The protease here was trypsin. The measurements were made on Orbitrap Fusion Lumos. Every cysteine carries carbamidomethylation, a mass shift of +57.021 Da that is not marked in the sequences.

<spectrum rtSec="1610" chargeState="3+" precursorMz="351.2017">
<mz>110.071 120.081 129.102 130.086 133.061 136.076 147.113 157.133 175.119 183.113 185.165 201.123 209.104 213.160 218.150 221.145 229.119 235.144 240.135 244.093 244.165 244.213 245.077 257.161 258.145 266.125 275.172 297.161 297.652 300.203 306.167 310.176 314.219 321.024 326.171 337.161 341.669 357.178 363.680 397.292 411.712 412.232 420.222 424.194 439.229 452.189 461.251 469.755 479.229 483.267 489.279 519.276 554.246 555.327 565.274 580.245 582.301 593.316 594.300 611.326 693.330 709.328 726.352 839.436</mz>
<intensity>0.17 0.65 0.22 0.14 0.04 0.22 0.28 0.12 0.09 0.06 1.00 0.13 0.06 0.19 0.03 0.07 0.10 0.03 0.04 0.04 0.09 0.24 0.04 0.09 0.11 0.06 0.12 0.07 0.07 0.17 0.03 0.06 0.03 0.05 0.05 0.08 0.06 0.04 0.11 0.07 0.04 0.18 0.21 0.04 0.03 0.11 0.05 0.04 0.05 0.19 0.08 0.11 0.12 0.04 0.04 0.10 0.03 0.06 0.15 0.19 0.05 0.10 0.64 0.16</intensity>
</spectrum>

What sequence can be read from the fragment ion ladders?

The precursor's neutral mass is 1050.583 Da, given m/z 351.2017 and charge 3+.

Start at 19.018 (water plus a proton) and follow the y series from the C-terminus:
y1 147.113: +128.095 = K
y2 275.172: +128.059 = Q
y3 412.232: +137.060 = H
y4 483.267: +71.035 = A
y5 611.326: +128.059 = Q
y6 726.352: +115.026 = D
y7 839.436: +113.084 = L/I
Remainder from the last y ion to MH+: 212.15 = maybe L/I + V; order not shown

That gives <gap 212.15>LDQAHQK; these steps do not settle the rest. I and L are not distinguished.

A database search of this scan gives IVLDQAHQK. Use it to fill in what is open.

- IV: calculated 212.152, observed 212.15
Peptide mass: 1050.582 Da (calculated).

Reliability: confident, 99%
Peak labels:
185.165,a2
726.352,y6
147.113,y1
129.102,y1-18
420.222,y7^2
213.160,b2
483.267,y4
611.326,y5
412.232,y3
110.071,imm(H)
839.436,y7
594.300,y5-17
130.086,y1-17
201.123,LD-28 internal
275.172,y2
258.145,y2-17
363.680,y6^2
452.189,DQAH internal
709.328,y6-17
229.119,LD internal
257.161,y2-18
337.161,QAH internal
297.652,y5-17^2
266.125,HQ internal
209.104,AH internal
357.178,LDQ internal
469.755,y8^2
411.712,y7-17^2
244.093,DQ internal
306.167,y5^2